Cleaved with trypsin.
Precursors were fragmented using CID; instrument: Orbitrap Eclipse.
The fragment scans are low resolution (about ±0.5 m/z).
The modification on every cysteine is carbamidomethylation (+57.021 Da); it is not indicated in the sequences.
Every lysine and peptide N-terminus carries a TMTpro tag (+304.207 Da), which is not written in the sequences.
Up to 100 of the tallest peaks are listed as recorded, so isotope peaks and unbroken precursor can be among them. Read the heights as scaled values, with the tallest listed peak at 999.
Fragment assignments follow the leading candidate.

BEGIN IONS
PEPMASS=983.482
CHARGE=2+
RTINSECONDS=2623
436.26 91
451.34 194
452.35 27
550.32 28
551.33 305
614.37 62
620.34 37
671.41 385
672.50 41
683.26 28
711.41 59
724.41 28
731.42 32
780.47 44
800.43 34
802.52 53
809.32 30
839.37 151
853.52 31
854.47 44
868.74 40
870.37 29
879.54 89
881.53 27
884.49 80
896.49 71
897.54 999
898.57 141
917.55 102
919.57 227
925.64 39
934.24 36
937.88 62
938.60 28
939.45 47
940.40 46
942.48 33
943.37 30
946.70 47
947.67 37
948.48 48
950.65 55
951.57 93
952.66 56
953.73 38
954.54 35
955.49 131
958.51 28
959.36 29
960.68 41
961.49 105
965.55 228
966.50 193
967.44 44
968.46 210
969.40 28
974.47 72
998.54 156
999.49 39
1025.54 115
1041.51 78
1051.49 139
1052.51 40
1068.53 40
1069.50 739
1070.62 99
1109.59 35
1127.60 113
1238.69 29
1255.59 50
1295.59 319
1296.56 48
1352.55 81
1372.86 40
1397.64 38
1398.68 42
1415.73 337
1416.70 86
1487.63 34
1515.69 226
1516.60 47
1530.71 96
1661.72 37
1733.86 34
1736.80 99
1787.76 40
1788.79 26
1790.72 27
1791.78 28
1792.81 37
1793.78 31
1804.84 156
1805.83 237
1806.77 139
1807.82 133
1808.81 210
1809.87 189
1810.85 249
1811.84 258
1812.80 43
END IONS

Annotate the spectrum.
451.34	y1 +K
614.37	y2 +Y
671.41	y3 +G
800.43	y4 +E
897.54	y5 +P
998.54	y6 +T
1127.60	y7 +E
1255.59	y8 +Q
1415.73	y9 +C
1530.71	y10 +D
436.26	b1 +M
551.33	b2 +D
711.41	b3 +C
839.37	b4 +Q
968.46	b5 +E
1069.50	b6 +T
1295.59	b8 +PE
1352.55	b9 +G
1515.69	b10 +Y
879.54	y5-H2O
1109.59	y7-H2O
1238.69	y8-NH3
1397.64	y9-H2O
1398.68	y9-NH3
1051.49	b6-H2O
683.26	a3
1041.51	a6
974.47	precursor-H2O 2+
452.35	y1 isotope
672.50	y3 isotope
898.57	y5 isotope
969.40	b5 isotope
999.49	y6 isotope
1070.62	b6 isotope
1296.56	b8 isotope
1416.70	y9 isotope
1516.60	b10 isotope

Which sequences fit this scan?
MDCQETPEGYK
Match confidence: 99%

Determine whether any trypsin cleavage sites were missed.
It has none.

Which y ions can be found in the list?
y1, y2, y3, y4, y5, y6, y7, y8, y9 and y10.

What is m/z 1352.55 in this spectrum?
That's b9 at m/z 1352.55, in other words the first 9 residues (MDCQETPEG), charge 1+.

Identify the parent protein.
Filamin-B (FLNB, O75369), residues 2429 to 2439.